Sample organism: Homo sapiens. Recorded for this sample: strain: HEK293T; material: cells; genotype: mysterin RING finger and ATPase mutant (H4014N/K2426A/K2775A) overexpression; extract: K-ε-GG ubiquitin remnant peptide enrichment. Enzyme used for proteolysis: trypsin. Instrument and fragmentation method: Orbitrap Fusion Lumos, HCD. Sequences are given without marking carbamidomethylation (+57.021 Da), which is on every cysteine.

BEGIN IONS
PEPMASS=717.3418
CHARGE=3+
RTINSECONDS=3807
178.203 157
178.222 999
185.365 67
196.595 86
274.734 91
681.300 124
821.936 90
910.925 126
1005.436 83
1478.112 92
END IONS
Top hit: SK[+114.0429]TTNTWVLHMDGENFR
Probability: 0.60
Lower-ranked matches: something else - 0.40
Ions assigned:
y8+	1005.436
y15++	910.925